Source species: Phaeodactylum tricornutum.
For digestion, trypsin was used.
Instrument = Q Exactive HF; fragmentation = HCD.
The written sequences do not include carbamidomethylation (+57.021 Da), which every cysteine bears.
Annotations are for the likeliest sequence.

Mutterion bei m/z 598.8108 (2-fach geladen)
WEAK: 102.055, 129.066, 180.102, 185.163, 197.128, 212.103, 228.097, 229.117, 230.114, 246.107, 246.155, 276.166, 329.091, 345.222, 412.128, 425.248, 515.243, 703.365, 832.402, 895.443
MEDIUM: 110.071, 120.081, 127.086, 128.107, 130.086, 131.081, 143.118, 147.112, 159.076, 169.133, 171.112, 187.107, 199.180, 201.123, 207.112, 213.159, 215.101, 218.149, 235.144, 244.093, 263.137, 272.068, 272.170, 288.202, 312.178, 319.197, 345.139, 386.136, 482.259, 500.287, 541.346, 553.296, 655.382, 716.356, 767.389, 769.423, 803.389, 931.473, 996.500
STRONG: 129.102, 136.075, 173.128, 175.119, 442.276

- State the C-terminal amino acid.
  The residue is lysine (K).

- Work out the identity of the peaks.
  129.102 = y1-H2O, 130.086 = y1-NH3, 136.075 = imm. Y, 147.112 = y1, 173.128 = a2, 201.123 = b2, 212.103 = int(TGA-H2O), 218.149 = y2, 230.114 = int(TGA), 244.093 = int(GAD), 319.197 = y3, 345.139 = int(TGAD), 482.259 = y4, 553.296 = y5, 767.389 = y7, 895.443 = y9, 996.500 = y10

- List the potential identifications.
  * SITGADVAYTAK (0.99)

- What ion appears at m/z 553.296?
  At m/z 553.296: y5, corresponding to the last 5 residues (AYTAK), charge 1+.

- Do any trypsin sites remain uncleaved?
  No, none.